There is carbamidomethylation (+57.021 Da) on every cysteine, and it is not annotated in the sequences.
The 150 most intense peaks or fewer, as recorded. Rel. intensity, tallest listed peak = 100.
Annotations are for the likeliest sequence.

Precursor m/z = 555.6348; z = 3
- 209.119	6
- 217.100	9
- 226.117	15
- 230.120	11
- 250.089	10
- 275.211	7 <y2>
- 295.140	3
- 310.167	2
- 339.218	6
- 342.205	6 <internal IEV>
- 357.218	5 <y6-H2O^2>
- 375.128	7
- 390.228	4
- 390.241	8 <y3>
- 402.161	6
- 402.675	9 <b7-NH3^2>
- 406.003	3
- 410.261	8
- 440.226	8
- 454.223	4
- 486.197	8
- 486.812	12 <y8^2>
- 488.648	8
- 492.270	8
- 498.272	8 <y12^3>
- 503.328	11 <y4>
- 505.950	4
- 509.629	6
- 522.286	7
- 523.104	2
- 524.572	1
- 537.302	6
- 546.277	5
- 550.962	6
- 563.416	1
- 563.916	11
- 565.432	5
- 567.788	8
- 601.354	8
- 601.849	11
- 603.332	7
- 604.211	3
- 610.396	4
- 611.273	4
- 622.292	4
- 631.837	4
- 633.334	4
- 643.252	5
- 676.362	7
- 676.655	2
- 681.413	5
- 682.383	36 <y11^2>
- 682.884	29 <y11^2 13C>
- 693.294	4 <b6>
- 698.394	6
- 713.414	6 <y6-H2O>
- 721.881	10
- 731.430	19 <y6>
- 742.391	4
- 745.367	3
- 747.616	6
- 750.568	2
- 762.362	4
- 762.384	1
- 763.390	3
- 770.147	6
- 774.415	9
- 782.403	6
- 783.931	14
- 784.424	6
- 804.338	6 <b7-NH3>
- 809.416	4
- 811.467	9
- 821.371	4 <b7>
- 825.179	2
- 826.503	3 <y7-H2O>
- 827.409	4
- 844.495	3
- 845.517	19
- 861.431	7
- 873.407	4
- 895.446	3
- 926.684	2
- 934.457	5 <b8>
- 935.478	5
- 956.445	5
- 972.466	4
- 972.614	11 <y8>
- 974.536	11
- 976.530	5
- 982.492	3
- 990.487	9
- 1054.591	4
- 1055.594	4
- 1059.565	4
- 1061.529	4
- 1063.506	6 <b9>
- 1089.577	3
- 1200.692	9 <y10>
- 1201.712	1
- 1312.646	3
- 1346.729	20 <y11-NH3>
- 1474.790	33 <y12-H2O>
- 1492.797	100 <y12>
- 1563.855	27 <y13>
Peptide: TAEYNNKIEVLDKK
Certainty: 0.99
Calculated monoisotopic mass: 1663.8781 Da
Precursor mass error: +2.7 ppm
Cleavages seen: 11 of 13
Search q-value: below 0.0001
Source protein: Ribonuclease Y (rny, A5FNQ7)
Residues: 115-128
Organism: Flavobacterium johnsoniae
Observed mass: 1663.883 Da
Stretches of unproven order: none

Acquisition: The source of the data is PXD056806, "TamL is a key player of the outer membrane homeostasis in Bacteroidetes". The sample under study is from Flavobacterium johnsoniae. Experimental condition: medium: CYE medium. Proteolysis: trypsin. Spectrometer: timsTOF Pro.